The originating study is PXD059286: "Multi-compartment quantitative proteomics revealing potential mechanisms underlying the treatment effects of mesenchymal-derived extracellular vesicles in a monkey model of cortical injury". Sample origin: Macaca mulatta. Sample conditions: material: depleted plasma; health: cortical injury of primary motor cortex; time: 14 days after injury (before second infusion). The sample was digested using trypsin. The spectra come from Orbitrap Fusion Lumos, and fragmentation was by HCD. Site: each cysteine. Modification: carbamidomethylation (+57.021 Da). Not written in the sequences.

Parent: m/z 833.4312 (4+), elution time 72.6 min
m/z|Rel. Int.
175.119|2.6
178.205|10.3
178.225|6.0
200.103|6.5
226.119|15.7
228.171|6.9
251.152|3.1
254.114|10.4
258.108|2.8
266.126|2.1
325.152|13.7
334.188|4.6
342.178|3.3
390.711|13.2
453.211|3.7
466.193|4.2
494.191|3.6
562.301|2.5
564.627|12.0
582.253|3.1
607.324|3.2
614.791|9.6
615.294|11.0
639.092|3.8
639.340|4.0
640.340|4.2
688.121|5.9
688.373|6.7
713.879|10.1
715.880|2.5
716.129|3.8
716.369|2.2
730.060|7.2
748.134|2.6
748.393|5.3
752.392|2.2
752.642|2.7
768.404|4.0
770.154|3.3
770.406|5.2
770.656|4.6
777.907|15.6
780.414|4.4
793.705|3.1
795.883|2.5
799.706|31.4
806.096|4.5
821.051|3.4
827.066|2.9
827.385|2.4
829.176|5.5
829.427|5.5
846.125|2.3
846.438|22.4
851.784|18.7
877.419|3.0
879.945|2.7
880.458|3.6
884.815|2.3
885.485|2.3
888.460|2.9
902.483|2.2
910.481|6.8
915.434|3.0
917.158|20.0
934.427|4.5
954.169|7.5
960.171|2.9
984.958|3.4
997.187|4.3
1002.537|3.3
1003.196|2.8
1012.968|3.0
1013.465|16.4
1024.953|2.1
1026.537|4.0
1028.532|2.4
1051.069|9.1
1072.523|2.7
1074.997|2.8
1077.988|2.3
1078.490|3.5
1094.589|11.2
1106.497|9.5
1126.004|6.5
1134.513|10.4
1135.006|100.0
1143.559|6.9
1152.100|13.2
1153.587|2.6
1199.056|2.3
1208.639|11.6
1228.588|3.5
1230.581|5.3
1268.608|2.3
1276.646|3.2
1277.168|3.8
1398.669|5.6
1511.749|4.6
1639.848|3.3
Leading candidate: no confident match